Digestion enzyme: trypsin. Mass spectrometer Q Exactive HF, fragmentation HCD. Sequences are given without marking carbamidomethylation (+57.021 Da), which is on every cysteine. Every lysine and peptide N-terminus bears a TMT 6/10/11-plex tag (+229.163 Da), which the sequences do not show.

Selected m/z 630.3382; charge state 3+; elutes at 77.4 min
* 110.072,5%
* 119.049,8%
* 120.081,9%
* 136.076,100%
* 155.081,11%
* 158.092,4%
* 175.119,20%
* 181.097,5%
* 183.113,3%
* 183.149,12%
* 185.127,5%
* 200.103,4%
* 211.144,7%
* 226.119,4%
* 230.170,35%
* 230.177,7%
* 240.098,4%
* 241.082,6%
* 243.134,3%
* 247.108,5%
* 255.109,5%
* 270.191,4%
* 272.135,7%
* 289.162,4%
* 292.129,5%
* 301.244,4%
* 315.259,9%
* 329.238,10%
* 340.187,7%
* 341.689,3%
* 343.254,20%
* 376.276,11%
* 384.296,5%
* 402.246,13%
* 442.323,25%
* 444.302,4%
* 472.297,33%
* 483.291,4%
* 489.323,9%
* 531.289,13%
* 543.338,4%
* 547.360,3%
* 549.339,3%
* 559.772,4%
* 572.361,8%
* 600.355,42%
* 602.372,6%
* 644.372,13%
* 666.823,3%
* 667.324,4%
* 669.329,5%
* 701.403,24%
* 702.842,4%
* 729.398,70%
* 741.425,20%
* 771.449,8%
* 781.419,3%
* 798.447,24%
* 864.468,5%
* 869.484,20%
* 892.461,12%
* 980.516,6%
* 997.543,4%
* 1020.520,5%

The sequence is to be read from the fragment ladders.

Precursor: m/z 630.3382; charge: 3+; neutral mass: 1887.993 Da.

y-ion series, C-terminus onward, starting at 19.018 (water plus a proton):
y1 175.119: +156.101 = R
y2 289.162: +114.043 = N
y3 402.246: +113.084 = L/I
y4 531.289: +129.043 = E
y5 644.372: +113.083 = L/I
y6 741.425: +97.053 = P
y7 798.447: +57.022 = G
y8 869.484: +71.037 = A
y9 997.543: +128.059 = Q
MH+ - last y ion: 891.46 = an unresolved gap

b series, reading in from the N-terminus, initial value a proton (1.007):
b1 343.254: +342.247 = L/I with the terminal +229.16
b2 472.297: +129.043 = E
b3 600.355: +128.058 = Q
b4 729.398: +129.043 = E
b5 892.461: +163.063 = Y
b6 1020.520: +128.059 = Q

Peptide matched to the spectrum: IEQEYQAGPLELNR, computed mass 1887.989 Da. The masses do not tell L from I, so that choice is not read from the ladders.

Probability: 0.99
Ions assigned: 136.076 = imm. Y, 155.081 = int GP, 158.092 = y1-NH3, 175.119 = y1, 183.149 = int PL-CO, 200.103 = int QA, 211.144 = int PL, 226.119 = int AGP, 230.170 = tag ion, 243.134 = int LE, 272.135 = y2-NH3, 289.162 = y2, 292.129 = int YQ, 315.259 = a1, 340.187 = int PLE, 343.254 = b1, 402.246 = y3, 444.302 = a2, 472.297 = b2, 531.289 = y4, 572.361 = a3, 600.355 = b3, 644.372 = y5, 701.403 = a4, 729.398 = b4, 741.425 = y6, 781.419 = y7-NH3, 798.447 = y7, 864.468 = a5, 869.484 = y8, 892.461 = b5, 980.516 = y9-NH3, 997.543 = y9, 1020.520 = b6